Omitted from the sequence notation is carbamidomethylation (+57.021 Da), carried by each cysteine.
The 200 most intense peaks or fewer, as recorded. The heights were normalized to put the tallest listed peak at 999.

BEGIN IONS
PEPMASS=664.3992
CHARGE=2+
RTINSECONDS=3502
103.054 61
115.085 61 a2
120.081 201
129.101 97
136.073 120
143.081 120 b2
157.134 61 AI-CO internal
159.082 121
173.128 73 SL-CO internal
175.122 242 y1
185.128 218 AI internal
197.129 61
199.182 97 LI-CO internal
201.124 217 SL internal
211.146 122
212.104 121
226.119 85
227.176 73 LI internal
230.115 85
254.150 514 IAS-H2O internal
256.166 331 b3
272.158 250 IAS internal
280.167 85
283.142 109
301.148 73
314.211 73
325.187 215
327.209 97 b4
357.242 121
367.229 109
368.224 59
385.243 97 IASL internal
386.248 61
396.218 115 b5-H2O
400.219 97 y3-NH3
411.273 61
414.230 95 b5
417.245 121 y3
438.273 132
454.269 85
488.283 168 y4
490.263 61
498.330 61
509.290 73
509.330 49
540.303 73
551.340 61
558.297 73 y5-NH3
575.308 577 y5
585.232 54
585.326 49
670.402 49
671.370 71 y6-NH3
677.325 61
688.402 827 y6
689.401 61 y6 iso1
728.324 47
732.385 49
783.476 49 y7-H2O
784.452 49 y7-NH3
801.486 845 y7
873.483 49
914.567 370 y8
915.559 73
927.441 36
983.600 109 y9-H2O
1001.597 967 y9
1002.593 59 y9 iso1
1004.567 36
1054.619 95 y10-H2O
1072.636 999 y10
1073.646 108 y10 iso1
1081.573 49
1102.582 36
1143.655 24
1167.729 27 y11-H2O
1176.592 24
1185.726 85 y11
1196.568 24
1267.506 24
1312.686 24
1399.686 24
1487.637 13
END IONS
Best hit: AAIASLILSALER [99%]
Formula: C59H106N16O18; Monoisotopic mass: 1326.7871 Da; Intensity explained: 71%; Protein: Chromosome 16 open reading frame 89 (C16orf89, G1T0A6); Stretches of unproven order: L11-E12

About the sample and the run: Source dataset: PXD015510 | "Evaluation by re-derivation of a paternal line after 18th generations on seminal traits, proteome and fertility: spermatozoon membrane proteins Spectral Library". The sample was obtained from Oryctolagus cuniculus cuniculus. Proteins were subjected to digestion with trypsin. Data acquired on TripleTOF 5600.